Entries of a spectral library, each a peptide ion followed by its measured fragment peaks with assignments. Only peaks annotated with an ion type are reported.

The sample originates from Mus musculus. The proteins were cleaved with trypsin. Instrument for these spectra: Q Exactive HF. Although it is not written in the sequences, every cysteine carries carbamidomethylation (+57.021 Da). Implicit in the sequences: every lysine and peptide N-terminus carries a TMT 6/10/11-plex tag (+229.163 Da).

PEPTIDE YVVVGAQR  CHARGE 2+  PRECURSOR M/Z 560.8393
peak 230.171 I=100 = whole tag;
peak 591.371 I=57 = b3;
peak 492.302 I=49 = b2;
peak 175.119 I=48 = y1;
peak 393.234 I=38 = b1;
peak 747.462 I=26 = b5;
peak 365.239 I=19 = a1;
peak 728.442 I=17 = y7;
peak 286.151 I=15 = y2-NH3;
peak 690.441 I=15 = b4;
peak 158.093 I=14 = y1-NH3;
peak 101.071 I=11 = immonium Q;
peak 464.308 I=11 = a2;
peak 414.209 I=11 = y4-NH3;
peak 112.088 I=10 = immonium R-NH3;
peak 136.076 I=10 = immonium Y;
peak 530.307 I=9 = y5;
peak 629.373 I=9 = y6;
peak 563.376 I=9 = a3;
peak 431.240 I=8 = y4;
peak 513.279 I=7 = y5-NH3;
peak 818.496 I=6 = b6;
peak 200.104 I=6 = int AQ;
peak 199.145 I=3 = int VV;
peak 327.203 I=3 = int VVGA;
peak 171.149 I=3 = int VV-CO;
peak 303.178 I=3 = y2;
peak 662.443 I=2 = a4
How sure: 99%

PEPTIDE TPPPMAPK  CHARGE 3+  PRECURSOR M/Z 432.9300
peak 376.276 I=100 = y1;
peak 331.218 I=91 = b1;
peak 473.329 I=88 = y2;
peak 230.171 I=68 = whole tag;
peak 237.168 I=32 = y2++;
peak 428.271 I=23 = b2;
peak 544.367 I=14 = y3;
peak 423.206 I=11 = int PPPM;
peak 303.224 I=11 = a1;
peak 410.259 I=6 = b2-H2O;
peak 326.153 I=5 = int PPM;
peak 753.417 I=3 = b5;
peak 397.191 I=3 = int PPMA;
peak 725.424 I=2 = a5
How sure: 99%

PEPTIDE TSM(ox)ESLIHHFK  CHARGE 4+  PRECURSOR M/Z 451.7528
peak 110.072 I=100 = immonium H;
peak 523.345 I=60 = y2;
peak 418.250 I=37 = b2;
peak 400.240 I=35 = b2-H2O;
peak 376.276 I=32 = y1;
peak 660.404 I=31 = y3;
peak 230.170 I=23 = whole tag;
peak 330.705 I=22 = y3++;
peak 331.221 I=15 = b1;
peak 399.235 I=12 = y4++;
peak 102.056 I=10 = immonium E;
peak 275.126 I=9 = int HH;
peak 565.286 I=9 = b3;
peak 390.255 I=9 = a2;
peak 501.288 I=8 = b3-CH4SO;
peak 251.150 I=7 = int IH;
peak 285.135 I=6 = int HF;
peak 257.140 I=5 = int HF-CO;
peak 303.223 I=5 = a1;
peak 797.464 I=5 = y4;
peak 120.081 I=5 = immonium F;
peak 173.129 I=4 = int SL-CO;
peak 717.363 I=4 = b5-CH4SO;
peak 247.131 I=4 = int HH-CO;
peak 364.234 I=4 = int LIH;
peak 630.331 I=4 = b4-CH4SO;
peak 223.156 I=3 = int IH-CO;
peak 694.330 I=3 = b4;
peak 201.124 I=3 = int SL;
peak 830.449 I=3 = b6-CH4SO
How sure: 99%

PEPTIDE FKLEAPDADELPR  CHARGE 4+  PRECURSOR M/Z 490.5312
peak 230.171 I=100 = whole tag;
peak 488.816 I=43 = b4++;
peak 175.119 I=21 = y1;
peak 272.172 I=16 = y2;
peak 102.056 I=15 = immonium E;
peak 524.334 I=14 = b5++;
peak 255.146 I=14 = y2-NH3;
peak 120.081 I=14 = immonium F;
peak 514.299 I=13 = y4;
peak 630.376 I=13 = b7++;
peak 385.255 I=11 = y3;
peak 367.753 I=10 = b2++;
peak 424.294 I=10 = b3++;
peak 629.326 I=8 = y5;
peak 158.093 I=7 = y1-NH3;
peak 496.289 I=5 = y4-H2O;
peak 815.393 I=3 = y7;
peak 700.362 I=2 = y6
How sure: 99%

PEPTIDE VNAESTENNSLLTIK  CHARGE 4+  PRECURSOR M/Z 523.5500
peak 376.276 I=100 = y1;
peak 443.282 I=54 = b2;
peak 514.320 I=52 = b3;
peak 643.362 I=45 = b4;
peak 102.056 I=43 = immonium E;
peak 489.361 I=42 = y2;
peak 590.411 I=40 = y3;
peak 230.171 I=40 = whole tag;
peak 329.239 I=22 = b1;
peak 486.326 I=22 = a3;
peak 703.494 I=21 = y4;
peak 730.391 I=8 = b5;
peak 615.369 I=8 = a4;
peak 301.244 I=6 = a1;
peak 813.432 I=6 = b6-H2O;
peak 960.481 I=5 = b7;
peak 229.093 I=5 = int NN;
peak 316.126 I=4 = int NNS;
peak 681.389 I=4 = y10++
How sure: 99%